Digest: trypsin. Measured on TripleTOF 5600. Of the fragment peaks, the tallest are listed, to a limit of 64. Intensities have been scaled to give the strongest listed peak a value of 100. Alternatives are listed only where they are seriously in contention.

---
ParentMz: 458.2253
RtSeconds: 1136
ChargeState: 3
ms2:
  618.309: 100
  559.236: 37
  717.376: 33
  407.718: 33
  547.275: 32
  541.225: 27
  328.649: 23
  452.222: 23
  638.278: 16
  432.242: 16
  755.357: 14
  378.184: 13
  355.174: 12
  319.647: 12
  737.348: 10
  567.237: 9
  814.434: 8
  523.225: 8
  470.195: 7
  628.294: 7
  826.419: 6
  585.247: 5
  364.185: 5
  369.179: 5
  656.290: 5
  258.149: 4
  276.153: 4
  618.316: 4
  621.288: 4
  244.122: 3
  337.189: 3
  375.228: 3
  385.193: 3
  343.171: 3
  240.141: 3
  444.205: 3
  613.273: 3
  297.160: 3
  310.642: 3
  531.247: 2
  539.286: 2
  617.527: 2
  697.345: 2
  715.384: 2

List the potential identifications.
EKDDAPVADGVEK
Certainty: high, 99%

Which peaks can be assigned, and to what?
y2 276.153
y3 375.228
y4 432.242
y5 547.275
y6 618.309
y7 717.376
y8 814.434
y8++ 407.718
b2 258.149
b5 559.236
b6 656.290
b6++ 328.649
b7 755.357
b7++ 378.184
b4-H2O 470.195
b5-H2O 541.225
b6-H2O 638.278
b6-H2O++ 319.647
b7-H2O 737.348
b7-H2O++ 369.179
a6 628.294
p-H2O+++ 452.222
int(PVADGV) 539.286

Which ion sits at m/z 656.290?
The ion b6 gives the peak at m/z 656.290; it corresponds to the first 6 residues (EKDDAP), charge 1+.

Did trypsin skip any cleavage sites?
1: after K2.

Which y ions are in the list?
y2, y3, y4, y5, y6, y7 and y8.